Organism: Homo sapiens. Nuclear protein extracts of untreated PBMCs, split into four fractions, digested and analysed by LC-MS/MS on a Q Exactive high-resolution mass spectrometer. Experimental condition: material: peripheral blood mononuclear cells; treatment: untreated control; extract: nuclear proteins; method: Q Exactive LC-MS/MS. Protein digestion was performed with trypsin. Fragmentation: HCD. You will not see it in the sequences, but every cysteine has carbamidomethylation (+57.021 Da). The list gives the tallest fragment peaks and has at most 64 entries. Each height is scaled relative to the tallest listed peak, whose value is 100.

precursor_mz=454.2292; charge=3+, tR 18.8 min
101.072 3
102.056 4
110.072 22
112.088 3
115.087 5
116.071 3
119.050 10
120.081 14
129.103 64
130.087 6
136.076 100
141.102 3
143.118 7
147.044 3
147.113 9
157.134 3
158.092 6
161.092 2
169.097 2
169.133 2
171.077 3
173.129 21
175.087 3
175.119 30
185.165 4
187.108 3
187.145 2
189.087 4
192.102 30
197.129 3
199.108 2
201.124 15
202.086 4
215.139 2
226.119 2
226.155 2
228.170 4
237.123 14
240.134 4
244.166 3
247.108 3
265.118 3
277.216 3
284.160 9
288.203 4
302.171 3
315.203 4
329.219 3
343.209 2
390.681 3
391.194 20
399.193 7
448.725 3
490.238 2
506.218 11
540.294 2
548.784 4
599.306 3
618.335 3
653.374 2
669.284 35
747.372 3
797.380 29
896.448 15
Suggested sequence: YTSLVKYDSER
Estimated probability: 0.99
Bonds covered: 8 of 10; Source protein: Refilin-B (RFLNB, Q8N5W9); Location: 106-116; Organism: Homo sapiens
Peak assignments:
101.072 3 none
102.056 4 immonium E
110.072 22 none
112.088 3 immonium R-NH3
115.087 5 none
116.071 3 none
119.050 10 none
120.081 14 none
129.103 64 none
130.087 6 none
136.076 100 immonium Y
141.102 3 none
143.118 7 none
147.044 3 none
147.113 9 none
157.134 3 none
158.092 6 y1-NH3
161.092 2 internal TS-CO
169.097 2 none
169.133 2 none
171.077 3 internal TS-H2O
173.129 21 internal SL-CO
175.087 3 none
175.119 30 y1
185.165 4 none
187.108 3 none
187.145 2 none
189.087 4 internal TS
192.102 30 none
197.129 3 none
199.108 2 none
201.124 15 internal SL
202.086 4 none
215.139 2 none
226.119 2 none
226.155 2 none
228.170 4 internal VK
237.123 14 a2
240.134 4 none
244.166 3 none
247.108 3 b2-H2O
265.118 3 b2
277.216 3 none
284.160 9 internal TSL-H2O
288.203 4 none
302.171 3 internal TSL
315.203 4 none
329.219 3 none
343.209 2 none
390.681 3 y6-NH3 2+
391.194 20 y3
399.193 7 y6 2+
448.725 3 y7 2+
490.238 2 none
506.218 11 y4
540.294 2 none
548.784 4 y9 2+
599.306 3 y10 2+
618.335 3 none
653.374 2 none
669.284 35 y5
747.372 3 none
797.380 29 y6
896.448 15 y7